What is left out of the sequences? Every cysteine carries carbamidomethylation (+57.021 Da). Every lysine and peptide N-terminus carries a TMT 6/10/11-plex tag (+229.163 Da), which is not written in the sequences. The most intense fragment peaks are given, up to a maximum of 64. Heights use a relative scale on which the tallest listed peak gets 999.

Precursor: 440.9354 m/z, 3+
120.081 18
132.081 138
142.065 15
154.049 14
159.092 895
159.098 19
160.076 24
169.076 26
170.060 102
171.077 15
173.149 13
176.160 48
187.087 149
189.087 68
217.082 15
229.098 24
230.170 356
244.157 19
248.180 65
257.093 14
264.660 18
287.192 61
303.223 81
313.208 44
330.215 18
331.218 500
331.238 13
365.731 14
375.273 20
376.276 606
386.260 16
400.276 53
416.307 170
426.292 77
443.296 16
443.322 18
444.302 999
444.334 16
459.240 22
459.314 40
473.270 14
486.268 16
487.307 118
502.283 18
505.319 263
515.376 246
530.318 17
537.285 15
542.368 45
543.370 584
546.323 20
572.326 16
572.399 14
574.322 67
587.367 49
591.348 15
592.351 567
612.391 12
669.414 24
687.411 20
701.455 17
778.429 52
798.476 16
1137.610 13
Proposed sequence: TLVWSEK, 99%
PTMs: only the fixed ones; Molecular formula: C56[13C]8H103N11[15N]2O16; Theoretical neutral mass: 1319.7855 Da; Precursor mass error: -0.8 ppm; Backbone bonds with an ion: 6 of 6; Protein match: Leukotriene A-4 hydrolase (LTA4H, P09960); Position in protein: 219-225; Taxon: Homo sapiens
Matched peaks:
120.081 18 "?"
132.081 138 "?"
142.065 15 "?"
154.049 14 "?"
159.092 895 "imm(W)"
159.098 19 "?"
160.076 24 "?"
169.076 26 "?"
170.060 102 "?"
171.077 15 "?"
173.149 13 "?"
176.160 48 "?"
187.087 149 "?"
189.087 68 "SE-CO internal"
217.082 15 "SE internal"
229.098 24 "?"
230.170 356 "whole tag"
244.157 19 "y2-H2O++"
248.180 65 "?"
257.093 14 "?"
264.660 18 "?"
287.192 61 "?"
303.223 81 "a1+"
313.208 44 "?"
330.215 18 "?"
331.218 500 "b1+"
331.238 13 "?"
365.731 14 "?"
375.273 20 "?"
376.276 606 "y1+"
386.260 16 "?"
400.276 53 "?"
416.307 170 "a2+"
426.292 77 "b2-H2O+"
443.296 16 "?"
443.322 18 "?"
444.302 999 "b2+"
444.334 16 "?"
459.240 22 "?"
459.314 40 "?"
473.270 14 "?"
486.268 16 "LVWS internal"
487.307 118 "y2-H2O+"
502.283 18 "?"
505.319 263 "y2+"
515.376 246 "a3+"
530.318 17 "?"
537.285 15 "?"
542.368 45 "?"
543.370 584 "b3+"
546.323 20 "?"
572.326 16 "?"
572.399 14 "?"
574.322 67 "?"
587.367 49 "?"
591.348 15 "?"
592.351 567 "y3+"
612.391 12 "?"
669.414 24 "?"
687.411 20 "?"
701.455 17 "?"
778.429 52 "y4+"
798.476 16 "b5-H2O+"
1137.610 13 "?"

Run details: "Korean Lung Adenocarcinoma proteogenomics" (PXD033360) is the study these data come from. Organism: Homo sapiens. Recorded for this sample: material: lung tissue; clinical group: never-smoker lung adenocarcinoma without EGFR or ALK alteration; extract: tryptic peptides, high-pH reversed-phase fraction, global proteome; fraction: 12. Proteins were proteolysed with trypsin. The spectra come from Q Exactive, and fragmentation was by HCD.